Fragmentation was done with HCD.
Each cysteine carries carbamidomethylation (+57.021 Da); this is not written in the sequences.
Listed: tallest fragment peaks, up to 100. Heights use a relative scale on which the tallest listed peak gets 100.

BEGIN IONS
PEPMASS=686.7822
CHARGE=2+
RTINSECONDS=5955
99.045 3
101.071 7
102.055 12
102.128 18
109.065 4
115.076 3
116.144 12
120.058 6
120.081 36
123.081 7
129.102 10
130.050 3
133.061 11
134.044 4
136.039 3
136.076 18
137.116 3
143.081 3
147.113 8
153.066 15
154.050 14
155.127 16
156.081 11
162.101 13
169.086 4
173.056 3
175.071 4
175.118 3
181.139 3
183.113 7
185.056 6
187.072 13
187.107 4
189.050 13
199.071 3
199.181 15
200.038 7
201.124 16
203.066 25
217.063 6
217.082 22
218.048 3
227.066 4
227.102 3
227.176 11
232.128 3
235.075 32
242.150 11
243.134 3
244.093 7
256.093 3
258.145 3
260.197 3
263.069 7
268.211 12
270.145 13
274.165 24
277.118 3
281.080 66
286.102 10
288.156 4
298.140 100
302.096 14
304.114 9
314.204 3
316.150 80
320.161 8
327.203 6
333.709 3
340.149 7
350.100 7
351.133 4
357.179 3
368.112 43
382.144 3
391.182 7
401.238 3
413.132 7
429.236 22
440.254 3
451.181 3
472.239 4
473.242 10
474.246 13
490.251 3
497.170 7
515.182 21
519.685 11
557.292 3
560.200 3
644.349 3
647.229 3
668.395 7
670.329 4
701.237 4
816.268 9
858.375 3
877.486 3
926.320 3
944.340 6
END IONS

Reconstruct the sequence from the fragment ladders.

The neutral mass is 1371.550 Da for the 2+ precursor at m/z 686.7822.

y series, reading in from the C-terminus, initial value water plus a proton (19.018):
y1 134.044: +115.026 = D
y2 281.080: +147.036 = M(+15.99)
y3 368.112: +87.032 = S
y4 515.182: +147.070 = F
y6 701.237: +186.055 = a mass that would fit A + D, or E + G
y7 816.268: +115.031 = D
y8 944.340: +128.072 = Q
Last y -> MH+ (whole peptide): 428.22 = an unresolved gap

b ladder, read from the N-terminal end, beginning with a proton (1.007):
b2 203.066: +202.059 = a mass that would fit A + M, or D + S
b3 316.150: +113.084 = L/I
b4 429.236: +113.086 = L/I
b5 557.292: +128.056 = Q
b? 858.375: +301.083 = an unresolved gap

Reading, N- to C-terminus: <gap 202.059>LLQD<gap 186.055>FSM[Oxidation]D (unresolved stretches are given as masses). L stands for leucine or isoleucine, which have the same mass.

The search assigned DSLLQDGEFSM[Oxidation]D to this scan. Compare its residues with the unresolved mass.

The gap of 202.059 is DS, calculated 202.059.
The gap of 186.055 is GE, calculated 186.064.
Total: 1371.550 Da calculated, 1371.550 Da from the precursor.

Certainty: 99%
Peak assignments:
| m/z | ion |
|---|---|
| 134.044 | y1 |
| 281.080 | y2 |
| 368.112 | y3 |
| 515.182 | y4 |
| 701.237 | y6 |
| 816.268 | y7 |
| 944.340 | y8 |
| 203.066 | b2 |
| 316.150 | b3 |
| 429.236 | b4 |
| 557.292 | b5 |
| 858.375 | b8 |
| 217.082 | y2-CH4SO |
| 263.069 | y2-H2O |
| 304.114 | y3-CH4SO |
| 350.100 | y3-H2O |
| 451.181 | y4-CH4SO |
| 497.170 | y4-H2O |
| 926.320 | y8-H2O |
| 185.056 | b2-H2O |
| 298.140 | b3-H2O |
| 175.071 | a2 |
| 288.156 | a3 |
| 401.238 | a4 |
| 173.056 | DG internal |
| 183.113 | SL-H2O internal |
| 187.072 | GE internal |
| 199.181 | LL-CO internal |
| 201.124 | SL internal |
| 217.063 | SM[Oxidation]-H2O internal |
| 227.176 | LL internal |
| 235.075 | SM[Oxidation] internal |
| 242.150 | LQ internal |
| 244.093 | QD internal |
| 277.118 | EF internal |
| 302.096 | DGE internal |
| 357.179 | LQD internal |
| 382.144 | FSM[Oxidation] internal |
| 101.071 | Q immonium |
| 102.055 | E immonium |
| 120.081 | F immonium |